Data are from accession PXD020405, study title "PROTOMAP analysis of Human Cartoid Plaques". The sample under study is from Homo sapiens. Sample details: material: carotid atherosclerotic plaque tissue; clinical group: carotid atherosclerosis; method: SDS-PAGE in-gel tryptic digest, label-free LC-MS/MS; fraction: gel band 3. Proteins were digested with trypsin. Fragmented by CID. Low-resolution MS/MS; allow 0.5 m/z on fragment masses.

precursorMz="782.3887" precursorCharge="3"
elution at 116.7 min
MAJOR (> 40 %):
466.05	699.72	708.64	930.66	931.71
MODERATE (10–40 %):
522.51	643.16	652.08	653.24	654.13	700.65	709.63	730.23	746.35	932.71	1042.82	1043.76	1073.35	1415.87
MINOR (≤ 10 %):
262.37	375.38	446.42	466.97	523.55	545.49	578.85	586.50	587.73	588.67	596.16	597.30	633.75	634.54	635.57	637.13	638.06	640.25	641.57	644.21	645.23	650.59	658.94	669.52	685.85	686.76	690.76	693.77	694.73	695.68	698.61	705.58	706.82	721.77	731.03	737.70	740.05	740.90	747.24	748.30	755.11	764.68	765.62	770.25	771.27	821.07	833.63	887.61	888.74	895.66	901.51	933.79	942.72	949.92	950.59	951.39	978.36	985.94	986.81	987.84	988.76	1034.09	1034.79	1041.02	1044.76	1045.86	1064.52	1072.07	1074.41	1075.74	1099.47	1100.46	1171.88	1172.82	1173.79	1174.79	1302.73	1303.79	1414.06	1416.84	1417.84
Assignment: TAAENEFVALKKDVDAAYM(+15.99)N(+0.98)K
Confidence: uncertain
Not ruled out: TAAENEFVALKKDVDAAYM(+15.99)NK picked at isotope +1, outside chance
The extra dalton could be deamidation or an isotope peak.
Annotated peaks for the first candidate: 522.51 y9(2+) or y14-H2O(3+), 643.16 y5, 644.21 y5 13C, 652.08 b12(2+), 706.82 y12(2+), 746.35 b7-NH3, 747.24 b7-NH3 13C, 887.61 b17(2+), 986.81 y17(2+), 1042.82 b19(2+) or y18-H2O(2+), 1174.79 b11, 1302.73 b12, 1303.79 b12 13C